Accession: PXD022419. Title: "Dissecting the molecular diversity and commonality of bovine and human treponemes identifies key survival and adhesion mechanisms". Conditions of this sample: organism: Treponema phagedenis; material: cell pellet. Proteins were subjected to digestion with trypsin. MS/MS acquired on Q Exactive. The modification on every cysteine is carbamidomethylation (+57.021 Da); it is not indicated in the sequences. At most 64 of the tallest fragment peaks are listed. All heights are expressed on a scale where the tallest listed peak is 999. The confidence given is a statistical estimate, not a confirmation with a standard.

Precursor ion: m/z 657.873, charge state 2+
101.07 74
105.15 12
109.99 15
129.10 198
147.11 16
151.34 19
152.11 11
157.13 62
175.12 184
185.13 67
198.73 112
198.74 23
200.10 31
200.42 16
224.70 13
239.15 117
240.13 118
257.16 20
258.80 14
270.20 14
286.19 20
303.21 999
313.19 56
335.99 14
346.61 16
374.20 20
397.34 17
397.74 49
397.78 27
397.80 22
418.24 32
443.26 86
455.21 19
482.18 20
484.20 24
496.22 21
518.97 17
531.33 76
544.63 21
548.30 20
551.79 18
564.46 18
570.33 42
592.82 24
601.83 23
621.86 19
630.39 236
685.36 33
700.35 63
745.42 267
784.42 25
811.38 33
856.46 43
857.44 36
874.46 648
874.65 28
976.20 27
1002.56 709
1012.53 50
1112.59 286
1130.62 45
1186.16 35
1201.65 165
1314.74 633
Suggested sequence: LAQKEDVLDKR - 0.99
Formula: C56H99N17O19; Calculated monoisotopic mass: 1313.7303 Da; Backbone bonds with an ion: 10 of 10; Order not shown by the fragments: none
Fragment matches: {"157.13": "a2", "175.12": "y1", "185.13": "b2", "200.10": "int. AQ", "257.16": "int. QK", "286.19": "y2-NH3", "303.21": "y2", "313.19": "b3", "418.24": "y3", "531.33": "y4", "570.33": "b5", "592.82": "y10-NH3++", "630.39": "y5", "685.36": "b6", "745.42": "y6", "784.42": "b7", "856.46": "y7-H2O", "857.44": "y7-NH3", "874.46": "y7", "1002.56": "y8", "1012.53": "b9", "1130.62": "y9", "1201.65": "y10", "1314.74": "precursor"}